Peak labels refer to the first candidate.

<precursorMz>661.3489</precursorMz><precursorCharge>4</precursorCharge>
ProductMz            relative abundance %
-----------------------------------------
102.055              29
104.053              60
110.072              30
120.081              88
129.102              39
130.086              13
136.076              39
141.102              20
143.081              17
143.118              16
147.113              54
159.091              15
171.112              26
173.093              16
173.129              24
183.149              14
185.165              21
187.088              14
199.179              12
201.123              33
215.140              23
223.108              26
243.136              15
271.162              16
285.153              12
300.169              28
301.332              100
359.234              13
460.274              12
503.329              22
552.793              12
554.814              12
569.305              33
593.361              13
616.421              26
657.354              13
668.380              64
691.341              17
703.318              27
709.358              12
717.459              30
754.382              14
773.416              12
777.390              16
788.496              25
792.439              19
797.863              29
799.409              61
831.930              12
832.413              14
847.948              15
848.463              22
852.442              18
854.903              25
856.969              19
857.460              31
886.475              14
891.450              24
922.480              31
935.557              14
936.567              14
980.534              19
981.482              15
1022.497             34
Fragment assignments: [(147.113, "y1"), (503.329, "y4"), (616.421, "y5"), (717.459, "y6"), (359.234, "y6^2+"), (788.496, "y7"), (935.557, "y8"), (593.361, "y10^2+"), (792.439, "y13^2+"), (856.969, "y14^2+"), (922.480, "y15^2+"), (569.305, "b5"), (285.153, "b5^2+"), (668.380, "b6"), (799.409, "b7"), (797.863, "b13^2+"), (129.102, "y1-H2O"), (130.086, "y1-NH3"), (847.948, "y14-H2O^2+"), (848.463, "y14-NH3^2+"), (171.112, "a2"), (173.093, "int. AT"), (173.129, "int. LS-CO"), (201.123, "int. LS"), (215.140, "int. TL"), (102.055, "immonium E"), (104.053, "immonium M"), (110.072, "immonium H"), (120.081, "immonium F"), (936.567, "y8 iso1")]
Proposed peptide: TPRDVVMMENFHHIFATLSRLK
Conf.: 99%
Calculated mass: 2641.3621 Da
Precursor mass error: +1.7 ppm
Matched intensity: 56%
Cleavages seen: 13 of 21
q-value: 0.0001
From protein: Exocyst complex component 1 (Exoc1, Q8R3S6)
Location: 723-744
Species: Mus musculus
Precursor neutral mass: 2641.366 Da
Residues the ladder does not order: T1-V5, N10-H12, S19-L21

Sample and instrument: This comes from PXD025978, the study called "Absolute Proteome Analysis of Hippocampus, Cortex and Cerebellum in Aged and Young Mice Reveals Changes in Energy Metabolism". Source species: Mus musculus. Conditions of this sample: strain: C57BL/10J; extract: SDS lysate, MED FASP LysC and trypsin digest. The protein sample was treated with trypsin for digestion. The instrument was Q Exactive HF, and the fragmentation method was HCD.